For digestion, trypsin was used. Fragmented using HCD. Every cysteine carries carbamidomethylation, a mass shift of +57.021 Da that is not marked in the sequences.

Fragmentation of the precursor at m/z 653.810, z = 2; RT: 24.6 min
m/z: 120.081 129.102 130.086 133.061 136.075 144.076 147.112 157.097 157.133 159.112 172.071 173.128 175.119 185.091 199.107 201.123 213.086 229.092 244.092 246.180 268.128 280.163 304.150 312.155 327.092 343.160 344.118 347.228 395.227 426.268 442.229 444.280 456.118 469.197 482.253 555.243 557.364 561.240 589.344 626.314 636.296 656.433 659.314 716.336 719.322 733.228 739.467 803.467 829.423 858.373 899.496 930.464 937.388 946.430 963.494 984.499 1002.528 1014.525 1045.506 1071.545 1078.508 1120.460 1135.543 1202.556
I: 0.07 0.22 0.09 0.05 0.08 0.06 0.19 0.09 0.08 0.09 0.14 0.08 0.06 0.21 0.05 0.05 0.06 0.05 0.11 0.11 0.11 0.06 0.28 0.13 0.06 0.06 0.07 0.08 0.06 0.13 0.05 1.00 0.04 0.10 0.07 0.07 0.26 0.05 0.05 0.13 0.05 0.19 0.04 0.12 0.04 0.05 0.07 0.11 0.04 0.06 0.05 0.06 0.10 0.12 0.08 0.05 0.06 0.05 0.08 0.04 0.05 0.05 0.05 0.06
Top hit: NGGDCM(ox)VLPTVK 0.99
Molecular formula: C53H91N15O19S2 | Calculated monoisotopic mass: 1305.6057 Da | Intensity explained: 53% | Bonds covered: 10 of 11 | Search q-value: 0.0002 | Residues the ladder does not order: N1-G2
Matched peaks: 147.112 -> y1 | 246.180 -> y2 | 347.228 -> y3 | 444.280 -> y4 | 557.364 -> y5 | 656.433 -> y6 | 803.467 -> y7 | 963.494 -> y8 | 482.253 -> y8++ | 1135.543 -> y10 | 172.071 -> b2 | 229.092 -> b3 | 344.118 -> b4 | 129.102 -> y1-H2O | 130.086 -> y1-NH3 | 426.268 -> y4-H2O | 739.467 -> y7-CH4SO | 899.496 -> y8-CH4SO | 1014.525 -> y9-CH4SO | 1071.545 -> y10-CH4SO | 327.092 -> b4-NH3 | 733.228 -> b7-NH3 | 144.076 -> a2 | 173.128 -> int(TV-CO) | 199.107 -> int(PT) | 201.123 -> int(TV)
Likely interfering peptide: FTETLGPTCGPK, charge 2, m/z 654.32; its peaks: 659.314 -> y6 | 716.336 -> y7 | 829.423 -> y8 | 930.464 -> y9